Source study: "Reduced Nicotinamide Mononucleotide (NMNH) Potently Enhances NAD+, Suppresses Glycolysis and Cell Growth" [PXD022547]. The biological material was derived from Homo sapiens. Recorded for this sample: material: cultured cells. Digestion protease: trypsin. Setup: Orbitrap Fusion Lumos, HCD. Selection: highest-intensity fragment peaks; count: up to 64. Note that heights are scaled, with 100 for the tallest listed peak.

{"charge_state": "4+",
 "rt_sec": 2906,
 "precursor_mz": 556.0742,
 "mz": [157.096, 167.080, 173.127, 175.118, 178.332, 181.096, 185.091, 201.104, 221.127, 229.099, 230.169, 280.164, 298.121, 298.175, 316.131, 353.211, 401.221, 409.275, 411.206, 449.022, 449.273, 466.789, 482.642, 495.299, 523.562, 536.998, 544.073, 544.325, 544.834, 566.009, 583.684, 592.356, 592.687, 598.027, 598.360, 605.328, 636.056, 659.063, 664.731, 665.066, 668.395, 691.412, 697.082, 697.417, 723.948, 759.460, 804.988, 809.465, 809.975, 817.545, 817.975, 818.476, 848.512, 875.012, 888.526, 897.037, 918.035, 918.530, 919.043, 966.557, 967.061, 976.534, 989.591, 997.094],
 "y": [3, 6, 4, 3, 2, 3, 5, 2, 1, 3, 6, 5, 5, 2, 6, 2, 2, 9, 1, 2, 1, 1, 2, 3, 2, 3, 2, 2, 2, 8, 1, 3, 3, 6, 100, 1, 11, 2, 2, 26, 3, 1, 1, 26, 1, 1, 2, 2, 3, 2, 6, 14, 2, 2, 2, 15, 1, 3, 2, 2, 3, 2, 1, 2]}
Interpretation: MPSLPSYK[+229.1629]VGDK[+229.1629]IATR, confident, 99%
Chemical formula: C94[13C]8H171N23[15N]2O27S
Calculated mass: 2220.2706 Da
Precursor error: -1.3 ppm
Matched intensity: 75%
Bonds covered: 12 of 15
Organism: Homo sapiens
Order not fixed by the main ion series: K12-T15
Annotation:
- y12^3+, 598.360
- y14^3+, 665.066
- y15^3+, 697.417
- y12^2+, 897.037
- y13^3+, 636.056
- y5^2+, 409.275
- y11^3+, 566.009
- b3, 316.131
- whole tag, 230.169
- int. PS-H2O, 167.080
- int. PS, 185.091
- b3-H2O, 298.121
- int. PSL-H2O, 280.164
- int. VG, 157.096
- b2, 229.099
- y10^3+, 536.998
- y1, 175.118
- y7^2+, 495.299
- y8^2+, 544.834
- y11^2+, 848.512
- int. PSL, 298.175
- y14^2+, 997.094
- a2, 201.104
- y12-NH3^2+, 888.526
- y10^2+, 804.988
- y9^3+, 482.642
- y5, 817.545
- y7, 989.591
- b4-H2O, 411.206
- y6^2+, 466.789